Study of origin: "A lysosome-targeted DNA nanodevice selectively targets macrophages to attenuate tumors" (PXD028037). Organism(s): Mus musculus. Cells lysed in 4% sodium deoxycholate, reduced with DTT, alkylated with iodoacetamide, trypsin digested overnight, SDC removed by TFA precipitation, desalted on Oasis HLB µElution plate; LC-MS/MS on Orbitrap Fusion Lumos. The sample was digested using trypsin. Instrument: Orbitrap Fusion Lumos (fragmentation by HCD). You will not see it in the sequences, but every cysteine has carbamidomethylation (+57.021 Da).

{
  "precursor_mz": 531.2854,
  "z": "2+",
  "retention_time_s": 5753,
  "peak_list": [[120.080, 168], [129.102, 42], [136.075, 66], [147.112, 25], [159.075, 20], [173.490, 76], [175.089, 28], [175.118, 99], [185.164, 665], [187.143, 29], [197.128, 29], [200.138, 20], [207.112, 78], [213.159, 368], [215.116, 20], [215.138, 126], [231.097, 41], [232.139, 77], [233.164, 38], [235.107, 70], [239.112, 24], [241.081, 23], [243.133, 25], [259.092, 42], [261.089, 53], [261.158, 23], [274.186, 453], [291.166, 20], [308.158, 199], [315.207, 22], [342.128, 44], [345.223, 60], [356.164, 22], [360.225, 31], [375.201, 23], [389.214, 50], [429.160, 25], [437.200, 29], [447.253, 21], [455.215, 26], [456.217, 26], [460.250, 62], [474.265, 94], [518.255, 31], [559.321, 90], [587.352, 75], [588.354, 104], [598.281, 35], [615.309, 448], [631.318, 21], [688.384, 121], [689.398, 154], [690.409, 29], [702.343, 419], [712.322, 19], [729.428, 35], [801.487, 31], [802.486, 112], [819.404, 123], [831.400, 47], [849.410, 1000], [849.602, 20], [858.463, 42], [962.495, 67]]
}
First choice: VLFSPEDVR - 0.99
Mods: none
Molecular formula: C48H76N12O15
Backbone bonds with an ion: 8 of 8
Species: Mus musculus
Measured neutral mass: 1060.556 Da
What each peak is: {"175.118": "y1", "274.186": "y2", "389.214": "y3", "518.255": "y4", "615.309": "y5", "308.158": "y5²⁺", "702.343": "y6", "849.410": "y7", "962.495": "y8", "213.159": "b2", "360.225": "b3", "447.253": "b4", "598.281": "y5-NH3", "831.400": "y7-H2O", "185.164": "a2", "207.112": "internal-FS-CO", "233.164": "internal-LF-CO", "235.107": "internal-FS", "261.158": "internal-LF", "342.128": "internal-PED", "429.160": "internal-SPED", "120.080": "imm. F"}